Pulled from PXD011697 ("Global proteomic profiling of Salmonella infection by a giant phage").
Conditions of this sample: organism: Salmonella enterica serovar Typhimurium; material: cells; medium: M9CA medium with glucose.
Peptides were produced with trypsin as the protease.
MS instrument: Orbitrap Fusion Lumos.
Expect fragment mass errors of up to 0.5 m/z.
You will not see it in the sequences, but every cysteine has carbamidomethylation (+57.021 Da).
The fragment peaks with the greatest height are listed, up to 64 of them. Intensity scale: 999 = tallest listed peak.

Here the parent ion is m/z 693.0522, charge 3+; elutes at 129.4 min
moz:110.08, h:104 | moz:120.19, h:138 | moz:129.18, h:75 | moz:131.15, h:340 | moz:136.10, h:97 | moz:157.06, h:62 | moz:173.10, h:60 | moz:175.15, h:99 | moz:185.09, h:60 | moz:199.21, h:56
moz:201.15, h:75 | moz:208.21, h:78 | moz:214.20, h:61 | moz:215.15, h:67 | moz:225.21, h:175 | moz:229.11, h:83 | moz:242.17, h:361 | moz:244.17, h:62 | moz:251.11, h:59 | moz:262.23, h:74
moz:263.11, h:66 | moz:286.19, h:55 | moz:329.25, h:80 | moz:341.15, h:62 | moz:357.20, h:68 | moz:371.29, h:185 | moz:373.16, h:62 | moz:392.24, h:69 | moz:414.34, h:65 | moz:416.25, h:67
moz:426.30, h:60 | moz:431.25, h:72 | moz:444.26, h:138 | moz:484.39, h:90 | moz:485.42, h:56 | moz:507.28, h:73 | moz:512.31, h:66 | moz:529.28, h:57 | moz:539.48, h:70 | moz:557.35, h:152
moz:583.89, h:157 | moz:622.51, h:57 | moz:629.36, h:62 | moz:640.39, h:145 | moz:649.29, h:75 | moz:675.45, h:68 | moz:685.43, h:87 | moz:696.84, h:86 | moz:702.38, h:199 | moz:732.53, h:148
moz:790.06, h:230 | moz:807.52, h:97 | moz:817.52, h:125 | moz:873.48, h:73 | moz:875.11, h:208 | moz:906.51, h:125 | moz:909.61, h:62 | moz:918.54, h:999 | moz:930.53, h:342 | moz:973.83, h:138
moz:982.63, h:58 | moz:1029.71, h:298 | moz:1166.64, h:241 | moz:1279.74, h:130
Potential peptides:
  LQSGIDAILHVLDW[+31.9898]IPVR: 90%
PTMs: dioxidation on W14 | Molecular formula: C95H153N25O27 | Error: -1.0 ppm | Explained intensity: 59% | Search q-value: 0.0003 | Precursor neutral mass: 2076.135 Da
Matched peaks: 110.08: immonium H; 157.06: y1-18; 175.15: y1; 214.20: a2; 225.21: b2-17; 242.17: b2; 329.25: b3; 371.29: y3; 484.39: y4; 583.89: y9(2+) or y15(3+); 640.39: y10(2+); 685.43: b7 or y5-17; 696.84: y11(2+); 702.38: y5; 732.53: y12(2+); 790.06: y13(2+); 817.52: y6; 875.11: y15(2+); 909.61: y16-18(2+); 918.54: y16(2+); 930.53: y7; 982.63: y17(2+); 1029.71: y8; 1166.64: y9; 1279.74: y10